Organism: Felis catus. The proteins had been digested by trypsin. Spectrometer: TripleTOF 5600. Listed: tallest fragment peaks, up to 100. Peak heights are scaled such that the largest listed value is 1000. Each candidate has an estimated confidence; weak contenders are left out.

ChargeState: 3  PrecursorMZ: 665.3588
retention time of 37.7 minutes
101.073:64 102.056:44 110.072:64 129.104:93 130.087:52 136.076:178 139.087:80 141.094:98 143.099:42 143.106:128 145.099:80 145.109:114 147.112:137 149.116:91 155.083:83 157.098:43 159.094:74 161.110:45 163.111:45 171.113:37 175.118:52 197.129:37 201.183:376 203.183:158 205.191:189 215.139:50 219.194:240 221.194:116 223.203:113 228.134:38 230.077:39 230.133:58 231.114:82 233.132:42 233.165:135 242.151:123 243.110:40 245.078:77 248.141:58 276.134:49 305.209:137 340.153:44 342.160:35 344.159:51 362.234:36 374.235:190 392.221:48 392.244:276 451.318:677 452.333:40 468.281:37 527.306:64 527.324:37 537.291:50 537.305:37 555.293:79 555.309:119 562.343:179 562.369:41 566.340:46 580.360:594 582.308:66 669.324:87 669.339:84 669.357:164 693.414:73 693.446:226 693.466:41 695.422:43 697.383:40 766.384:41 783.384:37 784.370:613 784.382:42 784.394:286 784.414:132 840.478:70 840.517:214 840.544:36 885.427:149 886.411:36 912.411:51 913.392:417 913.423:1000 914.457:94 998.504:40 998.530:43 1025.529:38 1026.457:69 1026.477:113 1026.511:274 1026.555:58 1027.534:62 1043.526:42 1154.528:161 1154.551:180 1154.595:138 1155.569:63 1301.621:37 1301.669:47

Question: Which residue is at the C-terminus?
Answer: Lysine (K)

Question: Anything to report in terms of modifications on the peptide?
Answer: Yes. Modification(s): an iTRAQ 8-plex tag on the N-terminus and an iTRAQ 8-plex tag on K11.

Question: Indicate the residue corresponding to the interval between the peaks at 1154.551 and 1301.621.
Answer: For a gap of 147.070, the match is phenylalanine (F), with residue mass 147.068.

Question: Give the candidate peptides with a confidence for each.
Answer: [+304.2054]-SYNDELQFLEK[+304.2054]
Certainty: confident, 99%

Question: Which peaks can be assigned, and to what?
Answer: 101.073 (immonium Q); 102.056 (immonium E); 136.076 (immonium Y); 392.244 (b1); 451.318 (y1); 527.306 (a2); 537.291 (b2-H2O); 555.309 (b2); 562.343 (y2-H2O); 580.360 (y2); 669.357 (b3); 693.446 (y3); 784.382 (b4); 840.517 (y4); 885.427 (a5); 913.423 (b5); 1026.511 (b6); 1154.551 (b7); 1301.621 (b8)

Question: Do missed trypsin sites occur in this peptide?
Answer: Missed cleavages: none.

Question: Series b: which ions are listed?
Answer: b1, b2, b3, b4, b5, b6, b7 and b8.